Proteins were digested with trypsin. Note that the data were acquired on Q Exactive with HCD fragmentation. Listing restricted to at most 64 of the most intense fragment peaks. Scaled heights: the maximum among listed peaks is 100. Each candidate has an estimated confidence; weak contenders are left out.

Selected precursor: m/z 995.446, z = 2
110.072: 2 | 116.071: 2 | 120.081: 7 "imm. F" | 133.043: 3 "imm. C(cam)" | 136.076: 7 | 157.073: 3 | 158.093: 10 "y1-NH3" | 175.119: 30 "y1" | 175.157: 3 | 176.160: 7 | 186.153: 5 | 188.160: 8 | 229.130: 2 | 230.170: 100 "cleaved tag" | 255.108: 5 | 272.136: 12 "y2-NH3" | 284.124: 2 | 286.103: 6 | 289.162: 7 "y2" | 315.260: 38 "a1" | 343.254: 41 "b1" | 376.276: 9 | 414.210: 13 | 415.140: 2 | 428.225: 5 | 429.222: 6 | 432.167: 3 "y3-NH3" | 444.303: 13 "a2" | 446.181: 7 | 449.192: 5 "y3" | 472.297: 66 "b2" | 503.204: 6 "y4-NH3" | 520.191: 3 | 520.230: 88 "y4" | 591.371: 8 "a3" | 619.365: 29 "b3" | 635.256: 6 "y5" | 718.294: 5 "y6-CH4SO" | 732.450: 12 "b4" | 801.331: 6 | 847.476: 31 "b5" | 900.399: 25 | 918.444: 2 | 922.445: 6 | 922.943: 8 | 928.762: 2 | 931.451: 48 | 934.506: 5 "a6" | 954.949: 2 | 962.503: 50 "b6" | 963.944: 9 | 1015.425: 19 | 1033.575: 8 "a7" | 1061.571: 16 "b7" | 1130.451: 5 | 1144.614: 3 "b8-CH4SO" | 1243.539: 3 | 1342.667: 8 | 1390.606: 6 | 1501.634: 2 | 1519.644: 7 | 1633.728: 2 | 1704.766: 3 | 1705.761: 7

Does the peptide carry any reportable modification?
Yes, the peptide has a TMT 6/10/11-plex tag on the N-terminus, oxidation on M8, oxidation on M9 and carbamidomethylation on C12.

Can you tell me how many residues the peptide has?
The peptide is 14 residues long.

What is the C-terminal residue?
Arginine, symbol R.

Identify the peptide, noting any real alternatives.
* [TMT6plex]-IEFLDDVM[Oxidation]M[Oxidation]DAC[Carbamidomethyl]NR (confident, 99%)

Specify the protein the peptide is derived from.
Probable D-lactate dehydrogenase, mitochondrial (Ldhd, Q7TNG8), residues 276 to 289.

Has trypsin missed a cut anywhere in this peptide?
The peptide contains none.

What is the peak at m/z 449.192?
Peak at m/z 449.192, assigned y3: the last 3 residues (CNR), charge 1+.